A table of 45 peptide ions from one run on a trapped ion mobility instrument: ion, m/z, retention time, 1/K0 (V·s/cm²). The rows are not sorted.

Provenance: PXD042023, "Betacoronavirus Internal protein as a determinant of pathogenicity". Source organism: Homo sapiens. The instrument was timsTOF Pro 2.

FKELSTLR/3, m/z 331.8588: 19.8 min, 1/K0 0.726
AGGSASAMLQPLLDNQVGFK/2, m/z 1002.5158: 47.2 min, 1/K0 1.189
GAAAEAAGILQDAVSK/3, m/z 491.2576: 40.1 min, 1/K0 0.839
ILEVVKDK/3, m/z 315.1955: 17.8 min, 1/K0 0.713
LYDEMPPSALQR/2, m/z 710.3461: 33.2 min, 1/K0 0.977
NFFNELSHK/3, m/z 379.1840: 28.4 min, 1/K0 0.700
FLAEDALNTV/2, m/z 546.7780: 44.3 min, 1/K0 0.865
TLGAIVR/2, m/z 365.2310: 20.6 min, 1/K0 0.737
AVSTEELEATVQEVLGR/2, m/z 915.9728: 52.0 min, 1/K0 1.119
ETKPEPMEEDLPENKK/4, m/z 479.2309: 18.0 min, 1/K0 0.794
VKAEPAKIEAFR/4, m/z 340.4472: 18.6 min, 1/K0 0.729
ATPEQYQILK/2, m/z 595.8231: 27.6 min, 1/K0 0.898
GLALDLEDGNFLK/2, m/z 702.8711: 46.8 min, 1/K0 1.028
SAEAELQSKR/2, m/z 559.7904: 9.5 min, 1/K0 0.895
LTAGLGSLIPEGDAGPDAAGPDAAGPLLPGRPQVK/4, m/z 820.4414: 46.5 min, 1/K0 1.110
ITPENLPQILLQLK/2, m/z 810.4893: 52.5 min, 1/K0 1.071
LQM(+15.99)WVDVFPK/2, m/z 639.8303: 42.8 min, 1/K0 0.943
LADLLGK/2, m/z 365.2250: 27.1 min, 1/K0 0.736
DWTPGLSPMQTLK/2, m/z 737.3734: 42.8 min, 1/K0 1.011
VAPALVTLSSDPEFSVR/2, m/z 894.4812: 44.9 min, 1/K0 1.149
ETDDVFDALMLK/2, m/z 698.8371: 49.2 min, 1/K0 0.975
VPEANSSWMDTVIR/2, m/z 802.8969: 41.1 min, 1/K0 1.047
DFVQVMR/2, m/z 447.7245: 31.9 min, 1/K0 0.810
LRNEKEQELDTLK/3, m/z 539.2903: 15.5 min, 1/K0 0.843
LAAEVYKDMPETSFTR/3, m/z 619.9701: 35.4 min, 1/K0 0.875
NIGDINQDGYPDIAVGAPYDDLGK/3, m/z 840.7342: 45.9 min, 1/K0 1.096
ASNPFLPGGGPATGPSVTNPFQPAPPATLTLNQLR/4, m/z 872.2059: 51.8 min, 1/K0 1.090
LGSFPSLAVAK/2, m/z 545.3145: 37.8 min, 1/K0 0.871
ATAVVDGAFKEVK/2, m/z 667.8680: 25.1 min, 1/K0 1.000
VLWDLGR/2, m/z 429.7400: 37.7 min, 1/K0 0.778
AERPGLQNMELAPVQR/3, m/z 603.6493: 30.9 min, 1/K0 0.816
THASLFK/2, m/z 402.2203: 10.3 min, 1/K0 0.760
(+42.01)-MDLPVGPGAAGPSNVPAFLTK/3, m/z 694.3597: 53.2 min, 1/K0 0.859
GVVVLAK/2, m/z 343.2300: 19.2 min, 1/K0 0.720
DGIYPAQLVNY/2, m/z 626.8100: 47.5 min, 1/K0 0.938
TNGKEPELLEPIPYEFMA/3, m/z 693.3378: 51.2 min, 1/K0 0.857
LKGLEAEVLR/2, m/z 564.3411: 27.6 min, 1/K0 0.903
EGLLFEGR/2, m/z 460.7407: 32.4 min, 1/K0 0.821
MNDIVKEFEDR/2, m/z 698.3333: 33.6 min, 1/K0 1.006
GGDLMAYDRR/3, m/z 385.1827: 17.9 min, 1/K0 0.736
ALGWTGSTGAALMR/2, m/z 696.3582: 38.4 min, 1/K0 1.001
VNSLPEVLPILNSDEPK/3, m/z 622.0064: 47.9 min, 1/K0 0.909
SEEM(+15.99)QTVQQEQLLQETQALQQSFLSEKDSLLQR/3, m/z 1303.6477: 51.2 min, 1/K0 1.186
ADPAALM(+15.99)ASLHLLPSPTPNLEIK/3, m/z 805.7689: 47.6 min, 1/K0 1.010
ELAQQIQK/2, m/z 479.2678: 14.4 min, 1/K0 0.809